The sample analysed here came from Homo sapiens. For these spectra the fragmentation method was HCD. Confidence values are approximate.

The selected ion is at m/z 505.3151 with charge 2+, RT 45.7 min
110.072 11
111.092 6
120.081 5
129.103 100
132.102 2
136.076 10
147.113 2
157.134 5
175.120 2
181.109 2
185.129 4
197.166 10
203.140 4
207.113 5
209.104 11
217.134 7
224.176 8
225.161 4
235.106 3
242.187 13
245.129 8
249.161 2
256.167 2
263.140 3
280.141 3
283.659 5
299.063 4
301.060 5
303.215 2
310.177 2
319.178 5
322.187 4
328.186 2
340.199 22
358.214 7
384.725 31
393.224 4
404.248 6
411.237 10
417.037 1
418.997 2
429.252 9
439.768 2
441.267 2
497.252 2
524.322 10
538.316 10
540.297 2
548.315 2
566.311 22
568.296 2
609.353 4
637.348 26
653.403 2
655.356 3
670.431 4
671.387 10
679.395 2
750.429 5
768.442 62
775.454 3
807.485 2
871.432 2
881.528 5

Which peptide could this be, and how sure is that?
1) KLPFLAHAL, 99%

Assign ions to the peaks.
768.44 = y7, 384.73 = y7(2+), 637.35 = internal PFLAHA, 340.20 = y3, 566.31 = internal PFLAH, 242.19 = b2, 209.10 = internal AH, 110.07 = immonium H, 524.32 = y5, 411.24 = y4, 671.39 = y6, 429.25 = internal PFLA, 245.13 = internal PF, 224.18 = b2-18, 358.21 = internal LPF, 217.13 = internal PF-28, 404.25 = b7(2+), 120.08 = immonium F, 881.53 = y8, 203.14 = y2, 185.13 = y2-18, 670.43 = b6, 322.19 = y3-18, 225.16 = b2-17, 393.22 = y4-18, 280.14 = internal AHA, 653.40 = b6-17, 132.10 = y1, 807.49 = b7, 441.27 = y8(2+), 181.11 = internal AH-28, 439.77 = b8(2+)

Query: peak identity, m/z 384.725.
The annotation at m/z 384.725 is y7(2+), which stands for the last 7 residues (PFLAHAL), charge 2+.

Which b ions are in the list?
b2, b6, b7 and b8.